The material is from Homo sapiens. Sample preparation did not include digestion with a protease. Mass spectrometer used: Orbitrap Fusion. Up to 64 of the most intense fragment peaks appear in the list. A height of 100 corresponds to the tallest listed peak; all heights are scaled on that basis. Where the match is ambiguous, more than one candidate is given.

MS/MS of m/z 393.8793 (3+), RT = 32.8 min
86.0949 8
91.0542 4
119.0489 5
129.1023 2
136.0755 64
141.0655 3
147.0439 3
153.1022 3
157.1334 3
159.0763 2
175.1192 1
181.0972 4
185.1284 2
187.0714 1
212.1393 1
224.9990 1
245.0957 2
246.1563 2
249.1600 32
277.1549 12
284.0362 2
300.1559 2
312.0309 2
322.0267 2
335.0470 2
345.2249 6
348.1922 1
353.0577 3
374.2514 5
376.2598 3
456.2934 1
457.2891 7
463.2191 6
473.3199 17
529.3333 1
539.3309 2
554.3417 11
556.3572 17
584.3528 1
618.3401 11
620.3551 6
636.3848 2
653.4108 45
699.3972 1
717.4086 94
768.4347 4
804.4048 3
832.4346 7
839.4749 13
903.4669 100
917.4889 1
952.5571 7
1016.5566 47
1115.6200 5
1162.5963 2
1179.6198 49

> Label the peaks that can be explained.
345.2249 y3 +ARV; 473.3199 y4 +K; 620.3551 y5 +M[+15.9949]; 717.4086 y6 +P; 832.4346 y7 +D; 903.4669 y8 +A; 1016.5566 y9 +L; 277.1549 b2 +YL; 348.1922 b3 +A; 463.2191 b4 +D; 456.2934 y4-NH3; 556.3572 y5-CH4SO; 653.4108 y6-CH4SO; 768.4347 y7-CH4SO; 839.4749 y8-CH4SO; 952.5571 y9-CH4SO; 249.1600 a2; 1179.6198 precursor; 157.1334 LA-CO internal; 159.0763 AD-CO internal; 185.1284 LA internal; 187.0714 AD internal; 245.0957 PM[+15.9949] internal; 300.1559 LAD internal; 86.0949 imm(L/I); 136.0755 imm(Y)

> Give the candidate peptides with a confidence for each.
YLADPM[+15.9949]KARV
Estimated confidence: 99%

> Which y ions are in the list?
y3, y4, y5, y6, y7, y8 and y9.

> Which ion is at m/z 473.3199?
The peak at m/z 473.3199 is y4: the last 4 residues (KARV), charge 1+.

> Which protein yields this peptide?
Signal recognition particle 9 kDa protein (SRP9, P49458), residues 18 to 27.